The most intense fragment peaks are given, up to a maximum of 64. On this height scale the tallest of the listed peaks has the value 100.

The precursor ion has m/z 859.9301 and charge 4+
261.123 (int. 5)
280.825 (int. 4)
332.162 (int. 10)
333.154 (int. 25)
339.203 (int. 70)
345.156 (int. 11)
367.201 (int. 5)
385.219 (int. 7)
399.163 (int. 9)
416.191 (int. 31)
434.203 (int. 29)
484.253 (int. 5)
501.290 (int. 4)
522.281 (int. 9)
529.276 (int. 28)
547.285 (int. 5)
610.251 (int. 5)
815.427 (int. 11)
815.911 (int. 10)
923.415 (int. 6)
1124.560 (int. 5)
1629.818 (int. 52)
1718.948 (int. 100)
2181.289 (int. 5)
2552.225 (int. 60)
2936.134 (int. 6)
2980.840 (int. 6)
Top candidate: ANFTLPQLPYAYDALEPHIDATTMQIHHTK
Reliability: 60%
Other candidates: none
Observed mass: 3435.691 Da
Matched peaks: internal-LPQ (339.203), y22 (2552.225), y14 (1629.818), b4-H2O (416.191), b4 (434.203), b5-H2O (529.276), b3 (333.154), y14²⁺ (815.427), internal-PYA (332.162), y4 (522.281), y3 (385.219), internal-PYAYD (610.251), internal-PY (261.123), b5 (547.285)

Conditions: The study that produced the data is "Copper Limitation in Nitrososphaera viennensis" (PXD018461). Organism of origin: Nitrososphaera viennensis EN76. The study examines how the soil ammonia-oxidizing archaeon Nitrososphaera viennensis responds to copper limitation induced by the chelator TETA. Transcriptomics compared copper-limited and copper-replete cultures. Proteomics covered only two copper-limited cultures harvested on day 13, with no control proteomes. The sample: strain: EN76; material: cells; treatment: copper limitation (TETA chelator); time: 13 days; extract: TRIzol protein extract. Protease used: trypsin. The data come from Q Exactive Plus. Where isotope peaks gave a fragment's charge, it was converted to its singly charged m/z.